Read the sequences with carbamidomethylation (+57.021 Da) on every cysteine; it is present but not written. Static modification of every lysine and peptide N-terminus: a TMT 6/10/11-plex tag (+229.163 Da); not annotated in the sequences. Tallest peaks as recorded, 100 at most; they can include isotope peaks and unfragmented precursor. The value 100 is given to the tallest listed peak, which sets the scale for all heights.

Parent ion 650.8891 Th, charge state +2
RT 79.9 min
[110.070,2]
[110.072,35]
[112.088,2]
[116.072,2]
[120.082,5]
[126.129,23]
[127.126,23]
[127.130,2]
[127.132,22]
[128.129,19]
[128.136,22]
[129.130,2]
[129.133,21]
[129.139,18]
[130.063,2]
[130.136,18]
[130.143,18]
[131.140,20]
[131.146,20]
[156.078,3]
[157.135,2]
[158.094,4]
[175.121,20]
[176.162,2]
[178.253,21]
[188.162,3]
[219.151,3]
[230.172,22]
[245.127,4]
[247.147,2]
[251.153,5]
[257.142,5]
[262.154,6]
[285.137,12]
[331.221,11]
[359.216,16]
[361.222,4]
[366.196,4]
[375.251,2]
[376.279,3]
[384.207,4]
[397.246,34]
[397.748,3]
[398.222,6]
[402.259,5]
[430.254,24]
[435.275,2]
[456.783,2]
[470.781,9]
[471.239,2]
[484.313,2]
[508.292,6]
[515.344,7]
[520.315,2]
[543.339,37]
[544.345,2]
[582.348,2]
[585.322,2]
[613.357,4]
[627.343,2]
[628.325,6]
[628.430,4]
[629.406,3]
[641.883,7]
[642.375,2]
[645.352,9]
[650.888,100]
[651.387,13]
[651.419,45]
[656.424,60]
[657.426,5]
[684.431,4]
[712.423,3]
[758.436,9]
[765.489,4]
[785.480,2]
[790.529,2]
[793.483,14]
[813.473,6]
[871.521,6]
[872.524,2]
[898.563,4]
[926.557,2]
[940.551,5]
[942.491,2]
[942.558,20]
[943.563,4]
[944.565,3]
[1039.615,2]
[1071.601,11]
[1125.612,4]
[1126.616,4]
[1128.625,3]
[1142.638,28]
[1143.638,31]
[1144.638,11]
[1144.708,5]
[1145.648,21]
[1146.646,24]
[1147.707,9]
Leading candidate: EAIIHFVSR (0.99)
Modified residues: only the fixed ones
Formula: C57[13C]4H98N15[15N]O15
Precursor error: +10.3 ppm
Explained intensity: 74%
From protein: DNA ligase (ligA, B8FP44)
Residues: 431-439
Protein's organism: Desulfitobacterium hafniense
Precursor neutral mass: 1299.764 Da
Stretches of unproven order: none
Annotated peaks: 650.888: parent²⁺; 656.424: b_4; 543.339: b_3; 110.072: imm. H; 397.246: b_5²⁺; 430.254: b_2; 126.129: reporter; 127.126: reporter; 230.172: tag ion; 127.132: reporter; 128.136: reporter; 129.133: reporter; 175.121: y_1; 942.558: y_8; 131.140: reporter; 131.146: reporter; 128.129: reporter; 130.136: reporter; 130.143: reporter; 129.139: reporter; 359.216: b_1; 793.483: b_5; 651.387: parent²⁺+i; 285.137: internal-HF; 331.221: a_1; 470.781: b_6²⁺; 645.352: y_5; 758.436: y_6; 515.344: a_3; 641.883: parent-H2O²⁺; 871.521: y_7; 262.154: y_2; 508.292: y_4; 628.325: y_5-NH3; 398.222: internal-IHF; 257.142: internal-HF-CO; 402.259: a_2; 120.082: imm. F; 657.426: b_4+i; 940.551: b_6; 251.153: internal-IH; 245.127: y_2-NH3; 158.094: y_1-NH3; 765.489: a_5; 384.207: internal-HFV; 361.222: y_3; 943.563: y_8+i; 628.430: a_4; 219.151: internal-FV-CO; 397.748: b_5²⁺+i; 944.565: y_8+2i; 872.524: y_7+i; 544.345: b_3+i; 520.315: b_7²⁺; 112.088: imm. R-NH3; 247.147: internal-FV; 1039.615: b_7; 642.375: parent-NH3²⁺; 435.275: internal-AIIH; 129.130: reporter; 471.239: internal-HFVS; 627.343: y_5-H2O; 127.130: reporter

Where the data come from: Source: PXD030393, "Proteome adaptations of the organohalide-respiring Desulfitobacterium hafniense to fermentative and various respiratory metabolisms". The sample material stems from Desulfitobacterium hafniense DCB-2. Experimental condition: strain: DCB-2; material: cells; extract: OFF-Gel peptide fraction; fraction: 10. The digesting enzyme was trypsin. Instrument and fragmentation method: Orbitrap Fusion Lumos, HCD.